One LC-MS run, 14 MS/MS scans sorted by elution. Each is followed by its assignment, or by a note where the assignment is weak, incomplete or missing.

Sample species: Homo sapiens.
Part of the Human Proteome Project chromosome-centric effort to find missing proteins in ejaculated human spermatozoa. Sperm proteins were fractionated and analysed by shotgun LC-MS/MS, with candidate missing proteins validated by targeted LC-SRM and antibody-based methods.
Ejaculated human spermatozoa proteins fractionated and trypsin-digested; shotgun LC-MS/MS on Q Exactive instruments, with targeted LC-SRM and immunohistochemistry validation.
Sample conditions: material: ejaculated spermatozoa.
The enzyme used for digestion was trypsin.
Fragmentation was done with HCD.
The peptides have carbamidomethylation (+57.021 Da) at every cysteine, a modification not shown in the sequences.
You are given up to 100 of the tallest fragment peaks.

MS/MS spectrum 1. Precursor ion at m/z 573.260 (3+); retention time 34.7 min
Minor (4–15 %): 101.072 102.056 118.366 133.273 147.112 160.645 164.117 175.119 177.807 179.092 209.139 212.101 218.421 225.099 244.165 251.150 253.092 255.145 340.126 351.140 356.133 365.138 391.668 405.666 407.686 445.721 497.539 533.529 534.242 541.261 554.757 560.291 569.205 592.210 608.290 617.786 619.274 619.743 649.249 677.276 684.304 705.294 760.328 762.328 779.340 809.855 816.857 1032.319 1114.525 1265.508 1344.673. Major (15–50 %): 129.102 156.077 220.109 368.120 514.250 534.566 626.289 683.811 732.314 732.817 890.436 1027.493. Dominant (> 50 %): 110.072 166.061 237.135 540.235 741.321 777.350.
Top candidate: VHN(deam)DHSHLGCCRPK
Match confidence: confident, 99%
Protein: Spermatogenesis-associated protein 6 (SPATA6, Q9NWH7)
Labelled peaks: 110.072 immonium H, 741.321 y12 2+, 777.350 y6, 237.135 b2, 540.235 y13 3+, 890.436 y7, 626.289 y10 2+, 683.811 y11 2+, 129.102 y1-H2O, 732.817 y12-NH3 2+, 732.314 y12-H2O 2+, 514.250 y8 2+, 1027.493 y8, 368.120 internal-HN(deam)D, 209.139 a2, 253.092 internal-HN(deam), 445.721 y7 2+, 760.328 y6-NH3, 405.666 b7-H2O 2+, 147.112 y1, 225.099 internal-HS, 1114.525 y9, 809.855 y13 2+, 244.165 y2, 617.786 y10-NH3 2+, 560.291 y4, 251.150 internal-HL, 340.126 internal-DHS

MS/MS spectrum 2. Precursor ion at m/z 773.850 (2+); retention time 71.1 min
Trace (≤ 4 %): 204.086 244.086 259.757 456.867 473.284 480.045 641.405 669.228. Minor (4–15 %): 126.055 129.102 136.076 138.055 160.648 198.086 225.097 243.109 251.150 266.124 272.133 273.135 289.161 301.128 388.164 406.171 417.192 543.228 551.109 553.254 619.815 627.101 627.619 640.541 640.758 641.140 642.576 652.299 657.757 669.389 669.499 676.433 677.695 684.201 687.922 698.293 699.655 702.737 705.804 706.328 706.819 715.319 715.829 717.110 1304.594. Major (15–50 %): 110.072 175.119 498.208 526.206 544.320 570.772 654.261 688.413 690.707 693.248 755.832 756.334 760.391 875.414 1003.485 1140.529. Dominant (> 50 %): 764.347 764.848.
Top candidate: QNYHQDSEAAINR with an M+1 precursor
Match confidence: probable, 90%
Protein: Ferritin heavy chain (FTH1, P02794)
Labelled peaks: 764.848 precursor-NH3 2+, 764.347 precursor-H2O 2+, 1003.485 y9, 875.414 y8, 110.072 immonium H, 570.772 y10 2+, 760.391 y7, 175.119 y1, 544.320 y5, 526.206 b4-NH3, 1140.529 y10, 654.261 b5-NH3, 243.109 b2, 225.097 b2-H2O, 136.076 immonium Y, 289.161 y2, 266.124 internal-HQ, 652.299 y11 2+, 543.228 b4, 273.135 internal-YH-CO, 406.171 b3, 301.128 internal-YH, 272.133 y2-NH3, 388.164 b3-H2O, 473.284 y4

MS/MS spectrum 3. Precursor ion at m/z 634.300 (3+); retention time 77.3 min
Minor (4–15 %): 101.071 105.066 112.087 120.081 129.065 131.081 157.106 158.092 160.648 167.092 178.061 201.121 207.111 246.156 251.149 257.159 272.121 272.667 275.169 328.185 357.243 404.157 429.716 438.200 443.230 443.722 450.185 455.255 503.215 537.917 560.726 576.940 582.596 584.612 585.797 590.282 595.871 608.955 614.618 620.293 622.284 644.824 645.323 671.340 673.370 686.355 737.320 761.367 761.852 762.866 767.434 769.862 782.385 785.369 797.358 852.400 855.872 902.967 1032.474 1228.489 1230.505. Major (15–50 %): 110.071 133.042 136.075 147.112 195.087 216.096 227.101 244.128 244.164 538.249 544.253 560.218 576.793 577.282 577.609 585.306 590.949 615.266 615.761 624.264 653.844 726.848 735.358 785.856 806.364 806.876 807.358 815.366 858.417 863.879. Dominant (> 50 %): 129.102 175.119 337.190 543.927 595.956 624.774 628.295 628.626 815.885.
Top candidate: N(deam)GVCYHQRPDENVRR
Match confidence: confident, 99%
Protein: Transmembrane protein 190 (TMEM190, Q8WZ59)
Labelled peaks: 595.956 y14 3+, 628.626 precursor-NH3 3+, 175.119 y1, 337.190 y5 2+, 543.927 y12 3+, 628.295 precursor-H2O 3+, 110.071 immonium H, 806.876 y12-NH3 2+, 653.844 y10 2+, 133.042 immonium C(cam), 735.358 y11 2+, 815.366 y12 2+, 136.075 immonium Y, 863.879 b14 2+, 726.848 y11-NH3 2+, 806.364 y12-H2O 2+, 576.793 y9-NH3 2+, 244.128 a3, 585.306 y9 2+, 645.323 y10-NH3 2+, 443.230 y7 2+, 272.121 b3, 1228.489 b10, 272.667 y4 2+, 673.370 y5, 157.106 y1-H2O, 101.071 immonium Q, 644.824 y10-H2O 2+, 112.087 immonium R-NH3, 328.185 y5-H2O 2+, 158.092 y1-NH3

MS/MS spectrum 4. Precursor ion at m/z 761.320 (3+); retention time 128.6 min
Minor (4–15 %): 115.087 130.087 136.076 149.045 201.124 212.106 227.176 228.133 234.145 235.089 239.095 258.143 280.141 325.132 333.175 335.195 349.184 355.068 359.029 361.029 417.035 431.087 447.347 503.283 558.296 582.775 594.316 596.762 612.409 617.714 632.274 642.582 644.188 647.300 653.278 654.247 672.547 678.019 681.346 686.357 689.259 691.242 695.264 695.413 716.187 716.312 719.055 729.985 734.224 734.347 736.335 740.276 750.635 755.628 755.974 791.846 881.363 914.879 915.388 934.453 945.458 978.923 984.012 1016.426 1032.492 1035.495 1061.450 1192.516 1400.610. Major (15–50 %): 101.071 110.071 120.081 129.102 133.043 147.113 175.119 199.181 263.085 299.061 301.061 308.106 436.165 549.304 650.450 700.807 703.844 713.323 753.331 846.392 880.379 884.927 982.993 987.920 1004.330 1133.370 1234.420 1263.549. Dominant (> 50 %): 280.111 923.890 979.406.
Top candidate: CFQSCQAHACSVCHSLSSR
Match confidence: probable, 90%
Protein: IQ domain-containing protein N (IQCN, Q9H0B3)
Labelled peaks: 280.111 a2, 979.406 y17-NH3 2+, 923.890 y16 2+, 120.081 immonium F, 110.071 immonium H, 133.043 a1, 700.807 y12 2+, 308.106 b2, 987.920 y17 2+, 175.119 y1, 436.165 b3, 846.392 y7, 1263.549 y11, 549.304 y5, 101.071 immonium Q, 880.379 y15 2+, 686.357 y6, 1192.516 y10, 978.923 y17-H2O 2+, 349.184 y3, 1032.492 y9, 736.335 y13 2+, 755.628 precursor-NH3 3+, 791.846 y14-NH3 2+, 632.274 y11 2+, 915.388 y16-NH3 2+, 1400.610 y12, 596.762 y10 2+, 280.141 internal-AHA, 1061.450 y18 2+, 201.124 internal-SL, 945.458 y8, 914.879 y16-H2O 2+

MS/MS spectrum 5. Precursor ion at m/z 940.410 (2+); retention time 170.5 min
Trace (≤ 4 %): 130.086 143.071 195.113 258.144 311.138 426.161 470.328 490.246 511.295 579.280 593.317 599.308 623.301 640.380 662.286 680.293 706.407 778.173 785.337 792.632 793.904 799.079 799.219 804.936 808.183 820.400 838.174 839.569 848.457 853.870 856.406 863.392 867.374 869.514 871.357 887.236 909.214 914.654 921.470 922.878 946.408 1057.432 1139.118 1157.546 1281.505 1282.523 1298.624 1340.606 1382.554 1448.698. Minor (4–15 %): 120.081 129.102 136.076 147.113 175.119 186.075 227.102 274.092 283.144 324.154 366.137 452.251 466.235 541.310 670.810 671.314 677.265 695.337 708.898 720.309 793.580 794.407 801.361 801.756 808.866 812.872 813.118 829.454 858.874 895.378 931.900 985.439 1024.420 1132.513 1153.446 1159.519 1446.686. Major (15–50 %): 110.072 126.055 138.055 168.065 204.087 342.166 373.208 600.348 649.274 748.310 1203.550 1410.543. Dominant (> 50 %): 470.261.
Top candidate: FYN(deam)NHAFEEQEPPEK
Match confidence: likely, 80%
Close rivals: FYNN(deam)HAFEEQEPPEK (unlikely, 20%)
Protein: Sperm surface protein Sp17 (SPA17, Q15506)
Labelled peaks, assuming the first: 470.261 y4, 110.072 immonium H, 373.208 y3, 1410.543 b11, 649.274 a5, 1203.550 y10, 748.310 b6, 129.102 y1-H2O, 1132.513 y9, 283.144 a2, 147.113 y1, 895.378 b7, 136.076 immonium Y, 452.251 y4-H2O, 931.900 precursor-NH3 2+, 677.265 b5, 1024.420 b8, 324.154 internal-EPP, 227.102 internal-EP, 720.309 a6, 1153.446 b9, 671.314 y11 2+ isotope, 670.810 y11 2+, 120.081 immonium F, 985.439 y8, 785.337 y13 2+, 856.406 y7, 867.374 b14 2+, 130.086 y1-NH3, 426.161 b3, 258.144 y2-H2O, 1382.554 a11, 1281.505 b10, 311.138 b2, 195.113 internal-PP, 1340.606 y11, 662.286 y11-NH3 2+, 599.308 y5

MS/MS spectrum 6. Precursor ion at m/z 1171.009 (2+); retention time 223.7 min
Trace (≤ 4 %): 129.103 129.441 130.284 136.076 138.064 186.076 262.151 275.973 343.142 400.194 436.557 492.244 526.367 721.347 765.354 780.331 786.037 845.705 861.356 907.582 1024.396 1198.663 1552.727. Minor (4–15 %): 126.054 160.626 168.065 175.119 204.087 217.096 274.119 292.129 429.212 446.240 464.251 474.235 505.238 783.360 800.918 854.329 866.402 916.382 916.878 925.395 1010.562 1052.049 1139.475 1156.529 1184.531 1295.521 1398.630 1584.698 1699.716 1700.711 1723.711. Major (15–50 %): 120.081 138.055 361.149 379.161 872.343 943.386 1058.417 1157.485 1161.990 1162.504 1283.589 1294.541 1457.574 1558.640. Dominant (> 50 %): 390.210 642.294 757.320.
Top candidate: GSFSIQYTYHVDAN(deam)DHDQSR
Match confidence: confident, 99%
Protein: Semenogelin-1 (SEMG1, P04279)
Labelled peaks: 642.294 y5, 757.320 y6, 390.210 y3, 943.386 y8, 1058.417 y9, 1294.541 y11, 872.343 y7, 1162.504 precursor-NH3 2+, 1157.485 y10, 120.081 immonium F, 361.149 b4-H2O, 1558.640 y13, 1161.990 precursor-H2O 2+, 1283.589 b11, 379.161 b4, 505.238 y4, 1184.531 b10, 474.235 b5-H2O, 292.129 b3, 1398.630 b12, 916.878 y15-NH3 2+, 175.119 y1, 274.119 b3-H2O, 1700.711 b15 isotope, 1584.698 b14, 925.395 y15 2+, 916.382 y15-H2O 2+, 1699.716 b15, 866.402 b8-H2O, 1139.475 y10-H2O, 464.251 a5, 783.360 b7, 854.329 y7-H2O, 861.356 y14 2+, 492.244 b5, 136.076 immonium Y, 765.354 b7-H2O, 262.151 y2

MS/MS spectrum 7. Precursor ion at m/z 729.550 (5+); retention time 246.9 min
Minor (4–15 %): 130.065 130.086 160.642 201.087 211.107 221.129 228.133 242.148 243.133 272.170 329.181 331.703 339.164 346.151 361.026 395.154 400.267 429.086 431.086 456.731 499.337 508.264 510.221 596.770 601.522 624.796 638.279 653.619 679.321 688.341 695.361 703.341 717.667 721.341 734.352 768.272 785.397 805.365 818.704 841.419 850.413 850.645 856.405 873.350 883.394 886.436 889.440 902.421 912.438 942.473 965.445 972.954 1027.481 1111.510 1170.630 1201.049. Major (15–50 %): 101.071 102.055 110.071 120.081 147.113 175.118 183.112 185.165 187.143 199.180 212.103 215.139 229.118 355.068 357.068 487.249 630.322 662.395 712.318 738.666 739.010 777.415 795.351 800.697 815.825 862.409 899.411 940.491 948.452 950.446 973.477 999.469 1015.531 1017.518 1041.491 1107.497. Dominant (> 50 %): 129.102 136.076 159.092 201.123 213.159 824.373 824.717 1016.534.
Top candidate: EVQKYPNAELAWCQEEHKNQGYYDYVKPR with an M+1 precursor
Match confidence: probable, 90%
Protein: 2-oxoglutarate dehydrogenase complex component E1 (OGDH, Q02218)
Labelled peaks: 201.123 a2, 824.373 y19 3+, 159.092 immonium W, 136.076 immonium Y, 175.118 y1, 630.322 b5-H2O, 110.071 immonium H, 940.491 y7, 800.697 y18 3+, 102.055 a1, 738.666 y17 3+, 662.395 y5, 1107.497 y17 2+, 1041.491 b9-H2O, 101.071 immonium Q, 777.415 y6, 229.118 b2, 400.267 y3, 1027.481 y16 2+, 211.107 b2-H2O, 456.731 b8-H2O 2+, 508.264 internal-HKNQ, 841.419 b7-H2O, 272.170 y2, 329.181 a3, 331.703 y5 2+, 339.164 b3-H2O, 850.413 b14-H2O 2+, 499.337 y4

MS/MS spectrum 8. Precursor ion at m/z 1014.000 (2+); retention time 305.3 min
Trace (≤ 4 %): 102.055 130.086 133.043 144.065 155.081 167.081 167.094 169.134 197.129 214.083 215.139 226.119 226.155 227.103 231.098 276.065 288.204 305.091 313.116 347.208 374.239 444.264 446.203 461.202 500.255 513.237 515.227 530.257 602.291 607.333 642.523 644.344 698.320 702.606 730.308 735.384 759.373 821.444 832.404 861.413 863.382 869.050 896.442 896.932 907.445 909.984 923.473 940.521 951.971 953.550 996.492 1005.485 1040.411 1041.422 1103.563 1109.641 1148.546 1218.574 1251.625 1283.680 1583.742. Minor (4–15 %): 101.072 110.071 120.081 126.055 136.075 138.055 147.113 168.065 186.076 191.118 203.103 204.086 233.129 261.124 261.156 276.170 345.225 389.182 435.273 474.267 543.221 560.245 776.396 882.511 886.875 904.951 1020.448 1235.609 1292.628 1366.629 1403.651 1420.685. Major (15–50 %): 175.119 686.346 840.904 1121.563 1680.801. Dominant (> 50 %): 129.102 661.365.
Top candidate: AFKPYQGNPTFDPEFIR
Match confidence: confident, 99%
Protein: Dynein axonemal heavy chain 17 (DNAH17, Q9UFH2)
Labelled peaks: 661.365 y5, 1121.563 y9, 1680.801 y14, 175.119 y1, 840.904 y14 2+, 1292.628 y11, 120.081 immonium F, 1366.629 b12, 389.182 internal-PYQ, 560.245 internal-PYQGN, 904.951 y15 2+, 136.075 immonium Y, 233.129 internal-PY-CO, 435.273 y3, 276.170 internal-FK, 191.118 a2, 261.124 internal-PY, 101.072 immonium Q, 776.396 y6, 1420.685 y12, 1235.609 y10, 1403.651 y12-NH3, 288.204 y2, 1583.742 y13, 735.384 b6, 446.203 internal-PYQG, 607.333 b5, 1218.574 y10-NH3, 644.344 y5-NH3, 1005.485 precursor-NH3 2+, 896.442 y15-NH3 2+, 861.413 b15-H2O 2+, 227.103 internal-PE, 1251.625 b11, 347.208 b3, 102.055 immonium E, 444.264 b4, 923.473 y7, 461.202 internal-PTFD, 759.373 y6-NH3, 226.155 internal-KP, 1103.563 y9-H2O

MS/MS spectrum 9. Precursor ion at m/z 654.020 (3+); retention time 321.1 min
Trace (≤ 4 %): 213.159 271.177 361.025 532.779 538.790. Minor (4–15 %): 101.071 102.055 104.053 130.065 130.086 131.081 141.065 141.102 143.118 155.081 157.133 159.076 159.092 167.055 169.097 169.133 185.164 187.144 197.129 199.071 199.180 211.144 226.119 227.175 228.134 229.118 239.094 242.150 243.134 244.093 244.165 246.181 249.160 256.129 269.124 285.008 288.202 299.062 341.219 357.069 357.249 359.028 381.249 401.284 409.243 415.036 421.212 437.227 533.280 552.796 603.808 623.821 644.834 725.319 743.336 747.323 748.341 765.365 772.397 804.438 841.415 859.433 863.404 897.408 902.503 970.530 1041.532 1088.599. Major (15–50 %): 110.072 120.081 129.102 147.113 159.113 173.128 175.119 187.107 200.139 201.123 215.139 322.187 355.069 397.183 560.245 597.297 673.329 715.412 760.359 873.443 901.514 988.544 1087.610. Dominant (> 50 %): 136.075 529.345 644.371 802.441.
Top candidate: ISPGNQYIVSVSADGAILR
Match confidence: confident, 99%
Protein: Cilia- and flagella-associated protein 52 (CFAP52, Q8N1V2)
Labelled peaks: 802.441 y8, 529.345 y5, 136.075 immonium Y, 644.371 y6, 715.412 y7, 988.544 y10, 175.119 y1, 201.123 b2, 173.128 a2, 673.329 internal-PGNQYI, 760.359 b7, 1087.610 y11, 159.113 internal-VS-CO, 187.107 internal-VS, 397.183 internal-PGNQ, 901.514 y9, 560.245 internal-PGNQY, 873.443 b8, 597.297 b6, 169.097 internal-VS-H2O, 159.076 internal-SA, 199.180 internal-IL-CO, 227.175 internal-IL, 743.336 b7-NH3, 131.081 internal-SA-CO, 288.202 y2, 185.164 internal-IV-CO, 155.081 internal-PG, 269.124 internal-PGN, 401.284 y3, 101.071 immonium Q, 1041.532 b10-H2O, 244.093 internal-ADG, 970.530 y10-H2O, 141.065 internal-SA-H2O, 242.150 internal-GAI, 271.177 y2-NH3, 213.159 internal-IV

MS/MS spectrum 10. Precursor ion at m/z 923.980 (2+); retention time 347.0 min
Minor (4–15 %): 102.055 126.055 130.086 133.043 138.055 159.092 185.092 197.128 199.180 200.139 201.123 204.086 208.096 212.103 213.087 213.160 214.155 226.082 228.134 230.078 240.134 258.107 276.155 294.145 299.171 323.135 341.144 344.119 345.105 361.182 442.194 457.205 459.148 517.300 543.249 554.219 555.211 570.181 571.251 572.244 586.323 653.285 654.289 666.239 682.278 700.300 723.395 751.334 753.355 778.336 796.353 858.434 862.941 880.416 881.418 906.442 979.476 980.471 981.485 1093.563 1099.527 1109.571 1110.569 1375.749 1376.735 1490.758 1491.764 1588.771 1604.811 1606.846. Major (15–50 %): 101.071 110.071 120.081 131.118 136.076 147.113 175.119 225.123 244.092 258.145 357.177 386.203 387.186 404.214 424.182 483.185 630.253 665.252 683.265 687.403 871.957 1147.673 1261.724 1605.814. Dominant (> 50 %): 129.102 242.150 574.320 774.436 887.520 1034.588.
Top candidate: IQDNN(deam)NLFLSLGLQEK
Match confidence: possible, 55%
Close rivals: IQDN(deam)NNLFLSLGLQEK (possible, 40%)
Protein: Transmembrane and coiled-coil domain-containing protein 2 (TMCO2, Q7Z6W1)
Labelled peaks, assuming the first: 774.436 y7, 129.102 y1-H2O, 1034.588 y9, 574.320 y5, 887.520 y8, 242.150 b2, 687.403 y6, 120.081 immonium F, 225.123 b2-NH3, 1147.673 y10, 683.265 b6-NH3, 1605.814 y14, 244.092 internal-QD, 101.071 immonium Q, 357.177 b3, 404.214 y3, 147.113 y1, 1261.724 y11, 387.186 y3-NH3, 386.203 y3-H2O, 258.145 y2-H2O, 682.278 b6-H2O, 517.300 y4, 130.086 y1-NH3, 276.155 y2, 258.107 internal-QE, 230.078 internal-DN, 214.155 a2, 1376.735 y12, 201.123 internal-LS, 858.434 y15-H2O 2+, 457.205 internal-NN(deam)NL, 228.134 internal-NL, 796.353 b7-NH3, 345.105 internal-DNN(deam), 200.139 internal-NL-CO, 299.171 internal-GLQ, 102.055 immonium E, 459.148 internal-DNN(deam)N, 344.119 internal-NN(deam)N

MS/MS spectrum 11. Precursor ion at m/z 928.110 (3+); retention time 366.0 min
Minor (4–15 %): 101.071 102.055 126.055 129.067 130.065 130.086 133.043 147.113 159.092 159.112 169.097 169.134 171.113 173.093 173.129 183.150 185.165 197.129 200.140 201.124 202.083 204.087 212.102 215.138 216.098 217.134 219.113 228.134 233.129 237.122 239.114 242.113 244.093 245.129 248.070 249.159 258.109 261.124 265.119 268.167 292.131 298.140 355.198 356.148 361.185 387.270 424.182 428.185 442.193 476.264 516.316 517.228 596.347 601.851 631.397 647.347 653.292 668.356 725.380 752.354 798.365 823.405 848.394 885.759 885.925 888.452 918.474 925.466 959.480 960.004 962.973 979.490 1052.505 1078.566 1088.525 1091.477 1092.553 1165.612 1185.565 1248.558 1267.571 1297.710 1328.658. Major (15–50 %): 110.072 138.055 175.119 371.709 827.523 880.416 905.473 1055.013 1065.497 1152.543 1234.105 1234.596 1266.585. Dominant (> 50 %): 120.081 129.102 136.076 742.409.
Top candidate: AEPGSLLQEYIN(deam)SINSCYPEEIVR
Match confidence: likely, 70%
Close rivals: AEPGSLLQEYINSIN(deam)SCYPEEIVR (unlikely, 25%)
Protein: Sperm-associated antigen 6 (SPAG6, O75602)
Labelled peaks, assuming the first: 742.409 y6, 136.076 immonium Y, 1234.596 y21-NH3 2+, 905.473 y7, 175.119 y1, 1152.543 y9, 1065.497 y8, 1234.105 y21-H2O 2+, 371.709 y6 2+, 1266.585 y10, 1088.525 b10, 101.071 immonium Q, 925.466 b9, 133.043 immonium C(cam), 725.380 y6-NH3, 888.452 y7-NH3, 424.182 b5-H2O, 173.093 a2, 355.198 internal-PGSL, 442.193 b5, 242.113 internal-PGS, 516.316 y4, 1248.558 y10-H2O, 668.356 b7, 102.055 immonium E, 298.140 b3, 356.148 internal-PEE, 387.270 y3

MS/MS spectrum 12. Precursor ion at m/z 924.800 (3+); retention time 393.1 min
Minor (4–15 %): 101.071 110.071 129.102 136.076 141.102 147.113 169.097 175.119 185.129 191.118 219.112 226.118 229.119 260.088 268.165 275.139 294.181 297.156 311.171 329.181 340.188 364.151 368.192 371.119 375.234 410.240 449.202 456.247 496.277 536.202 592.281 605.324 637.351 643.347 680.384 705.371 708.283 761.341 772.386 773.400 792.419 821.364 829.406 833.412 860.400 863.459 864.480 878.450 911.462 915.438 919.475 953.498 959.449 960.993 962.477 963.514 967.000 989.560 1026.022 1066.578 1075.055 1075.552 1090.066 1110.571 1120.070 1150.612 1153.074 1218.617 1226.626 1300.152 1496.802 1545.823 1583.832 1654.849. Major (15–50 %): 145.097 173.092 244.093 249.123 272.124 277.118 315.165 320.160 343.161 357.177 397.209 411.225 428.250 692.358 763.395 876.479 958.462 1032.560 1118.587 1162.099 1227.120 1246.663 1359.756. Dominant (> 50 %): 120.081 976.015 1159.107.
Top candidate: TAFESGDLPQAASHLQELLASTESIR with an M+1 precursor
Match confidence: probable, 90%
Protein: Interferon-inducible GTPase 5 (IRGC, Q6NXR0)
Labelled peaks: 976.015 y18 2+, 120.081 immonium F, 173.092 b2, 277.118 internal-FE, 1359.756 y12, 1162.099 y22 2+, 763.395 y7, 145.097 a2, 1032.560 y19 2+, 320.160 b3, 692.358 y6, 876.479 y8, 249.123 internal-FE-CO, 1246.663 y11, 1227.120 y23 2+ isotope, 989.560 y9, 175.119 y1, 1496.802 y13, 1583.832 y14, 297.156 internal-PQA, 449.202 b4, 605.324 y5, 364.151 internal-FES, 1226.626 y23 2+, 863.459 y16 2+, 226.118 internal-PQ, 375.234 y3, 368.192 internal-PQAA, 260.088 internal-SGD, 592.281 internal-PQAASH, 101.071 immonium Q, 1300.152 y24 2+, 219.112 internal-AF, 680.384 y12 2+, 229.119 internal-DL, 708.283 b7, 1090.066 y20 2+, 191.118 internal-AF-CO, 410.240 internal-LPQA, 185.129 internal-LA, 821.364 b8, 110.071 immonium H, 967.000 y18-H2O 2+, 792.419 y14 2+

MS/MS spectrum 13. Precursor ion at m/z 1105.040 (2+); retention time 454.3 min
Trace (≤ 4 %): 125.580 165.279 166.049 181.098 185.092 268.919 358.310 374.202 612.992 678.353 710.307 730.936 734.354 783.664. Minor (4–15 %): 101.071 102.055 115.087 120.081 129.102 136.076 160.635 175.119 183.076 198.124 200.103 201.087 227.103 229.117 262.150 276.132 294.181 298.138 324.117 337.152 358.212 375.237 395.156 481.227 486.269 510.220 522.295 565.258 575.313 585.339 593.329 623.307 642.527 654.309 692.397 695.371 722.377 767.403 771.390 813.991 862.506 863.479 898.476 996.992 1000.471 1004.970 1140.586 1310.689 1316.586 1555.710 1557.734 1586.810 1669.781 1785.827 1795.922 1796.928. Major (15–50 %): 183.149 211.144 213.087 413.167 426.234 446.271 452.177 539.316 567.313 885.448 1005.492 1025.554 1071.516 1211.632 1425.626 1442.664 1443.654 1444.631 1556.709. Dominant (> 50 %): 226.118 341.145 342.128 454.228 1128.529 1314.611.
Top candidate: AQPQ(deam)DLIQWGADYFEALSR
Match confidence: possible, 55%
Close rivals: AQ(deam)PQDLIQWGADYFEALSR (unlikely, 20%); AQPQDLIQWGADYFEALSR with an M+1 precursor (unlikely, 10%)
Protein: Ropporin-1B (ROPN1B, Q9BZX4)
Labelled peaks, assuming the first: 1128.529 y10, 1314.611 y11, 342.128 internal-PQ(deam)D, 885.448 y7, 1442.664 y12, 1071.516 y9, 1425.626 y12-NH3, 1005.492 y17 2+, 446.271 y4, 654.309 b6, 262.150 y2, 200.103 b2, 575.313 y5, 767.403 b7, 1000.471 y8, 375.237 y3, 120.081 immonium F, 358.212 y3-NH3, 175.119 y1, 136.076 immonium Y, 183.076 b2-NH3, 722.377 y6, 102.055 immonium E, 101.071 immonium Q

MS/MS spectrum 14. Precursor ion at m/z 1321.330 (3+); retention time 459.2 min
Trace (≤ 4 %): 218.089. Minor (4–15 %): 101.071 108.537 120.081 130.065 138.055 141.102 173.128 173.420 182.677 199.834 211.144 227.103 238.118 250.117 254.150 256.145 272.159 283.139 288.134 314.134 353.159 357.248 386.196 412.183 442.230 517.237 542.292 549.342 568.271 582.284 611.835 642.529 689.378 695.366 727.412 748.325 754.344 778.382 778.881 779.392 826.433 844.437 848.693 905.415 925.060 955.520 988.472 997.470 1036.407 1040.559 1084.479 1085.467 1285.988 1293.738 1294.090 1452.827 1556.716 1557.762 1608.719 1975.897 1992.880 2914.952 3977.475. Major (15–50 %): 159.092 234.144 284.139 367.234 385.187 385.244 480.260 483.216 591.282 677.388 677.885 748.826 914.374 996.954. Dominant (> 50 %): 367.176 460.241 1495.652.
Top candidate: LASLIDGSSPVSILVWTTQPWTIPANEAVCYMPESK with an M+1 precursor
Match confidence: probable, 90%
Protein: Isoleucine--tRNA ligase, mitochondrial (IARS2, Q9NSE4)
Labelled peaks: 1495.652 y13, 460.241 y4, 367.176 internal-PWT-H2O, 159.092 immonium W, 234.144 y2, 914.374 y7, 284.139 internal-PW, 591.282 y5, 748.826 y13 2+ isotope, 385.187 internal-PWT, 367.234 b4-H2O, 996.954 y17 2+, 385.244 b4, 483.216 internal-PANEA, 272.159 b3, 582.284 internal-PANEAV, 754.344 y6, 288.134 internal-WT, 517.237 internal-WTTQ, 748.325 y13 2+, 256.145 internal-PW-CO, 357.248 a4, 844.437 b9, 1608.719 y14, 254.150 b3-H2O, 1452.827 b15, 1040.559 b11, 826.433 b9-H2O, 1084.479 y9, 442.230 y4-H2O, 227.103 internal-PE, 1975.897 y17-NH3, 283.139 internal-PAN, 211.144 internal-IP, 412.183 internal-PANE, 314.134 internal-PES, 101.071 immonium Q